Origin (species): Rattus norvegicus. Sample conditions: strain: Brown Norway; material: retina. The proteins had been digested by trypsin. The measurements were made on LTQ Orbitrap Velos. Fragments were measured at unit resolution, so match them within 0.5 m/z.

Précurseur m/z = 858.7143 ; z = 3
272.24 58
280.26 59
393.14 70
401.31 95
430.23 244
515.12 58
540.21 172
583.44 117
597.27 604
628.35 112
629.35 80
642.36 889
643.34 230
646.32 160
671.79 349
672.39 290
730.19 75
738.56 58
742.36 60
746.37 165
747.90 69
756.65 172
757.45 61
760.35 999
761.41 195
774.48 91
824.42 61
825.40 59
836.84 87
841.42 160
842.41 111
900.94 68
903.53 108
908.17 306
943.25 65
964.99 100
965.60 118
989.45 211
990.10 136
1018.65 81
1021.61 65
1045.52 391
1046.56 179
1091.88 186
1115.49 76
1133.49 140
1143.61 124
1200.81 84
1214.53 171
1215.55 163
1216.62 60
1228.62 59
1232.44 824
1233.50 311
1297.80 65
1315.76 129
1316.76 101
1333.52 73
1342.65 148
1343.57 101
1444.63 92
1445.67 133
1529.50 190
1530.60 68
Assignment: GNTMEIQEDDVPSLWVYGFCDR
Estimated confidence: 99%
PTMs: none
Formula: C112H164N28O38S2
Calculated mass: 2573.1203 Da
Matched intensity: 65%
Backbone bonds with an ion: 13 of 21
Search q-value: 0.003
Protein match: Beta-crystallin B1 (Crybb1, P02523)
Position in protein: 159-180
Organism: Rattus norvegicus
Stretches of unproven order: G1-E5, P12-L14, C20-D21
Peaks accounted for:
- 393.14: y3
- 540.21: y4
- 597.27: y5
- 760.35: y6
- 430.23: y7(2+)
- 1045.52: y8
- 1342.65: y11
- 671.79: y11(2+)
- 836.84: y14(2+)
- 900.94: y15(2+)
- 964.99: y16(2+)
- 1021.61: y17(2+)
- 646.32: b6
- 774.48: b7
- 903.53: b8
- 1133.49: b10
- 1232.44: b11
- 908.17: b16(2+)
- 989.45: b17(2+)
- 1091.88: b19(2+)
- 1200.81: b21(2+)
- 272.24: y2-H2O
- 742.36: y6-H2O
- 841.42: y7-H2O
- 1228.62: y10-NH3
- 515.12: b5-H2O
- 628.35: b6-H2O
- 1115.49: b10-H2O
- 1214.53: b11-H2O
- 746.37: a7
- 761.41: y6 M+1
- 1046.56: y8 M+1
- 1215.55: b11-H2O M+1
- 1233.50: b11 M+1
- 1343.57: y11 M+1